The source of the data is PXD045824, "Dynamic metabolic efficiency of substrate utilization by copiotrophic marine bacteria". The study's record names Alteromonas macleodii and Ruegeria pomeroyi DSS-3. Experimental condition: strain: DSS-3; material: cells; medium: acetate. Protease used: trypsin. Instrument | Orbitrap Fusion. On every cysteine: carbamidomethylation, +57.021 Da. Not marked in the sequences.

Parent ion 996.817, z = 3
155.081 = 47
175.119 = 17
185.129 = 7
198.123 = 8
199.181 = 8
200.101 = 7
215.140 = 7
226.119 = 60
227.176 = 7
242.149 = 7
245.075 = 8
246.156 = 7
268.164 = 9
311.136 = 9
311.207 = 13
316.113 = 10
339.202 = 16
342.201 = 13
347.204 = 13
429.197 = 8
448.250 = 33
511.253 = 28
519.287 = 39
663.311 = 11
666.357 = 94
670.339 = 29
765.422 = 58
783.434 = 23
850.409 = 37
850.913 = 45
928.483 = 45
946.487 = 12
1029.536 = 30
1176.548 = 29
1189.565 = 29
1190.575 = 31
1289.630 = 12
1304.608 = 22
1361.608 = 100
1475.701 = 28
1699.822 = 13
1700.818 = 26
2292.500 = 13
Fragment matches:
ion	m/z
y1 +R	175.119
y2 +A	246.156
y3 +T	347.204
y4 +T	448.250
y5 +A	519.287
y6 +F	666.357
y7 +V	765.422
y8 +Y	928.483
y9 +T	1029.536
y10 +C	1189.565
y11 +D	1304.608
y12 +G	1361.608
y16	1699.822
y16++	850.409
b2 +LL	227.176
b3 +D	342.201
b6 +EAQ	670.339
b7 +L	783.434
b8 +Y	946.487
b10 +DD	1176.548
b11 +L	1289.630
a2	199.181
internal PG	155.081
internal AL	185.129
internal AQ	200.101
internal PGA	226.119
internal QL	242.149
internal DE	245.075
internal LPG	268.164
internal DEA	316.113
internal LPGA	339.202
internal LDEA	429.197
internal TYVF	511.253
y16++ M+1	850.913
y10 M+1	1190.575
y16 M+1	1700.818
Interpretation: LLDEAQLYDDLPGALGDCTYVFATTAR
Confidence in the match: high
Mods: only the fixed ones | Calculated mass: 2987.4223 Da | Bonds covered: 19 of 26 | From protein: tRNA (cytidine/uridine-2'-O-)-methyltransferase TrmJ (trmJ, Q5LRS0) | Position in protein: 60-86 | Organism: Ruegeria pomeroyi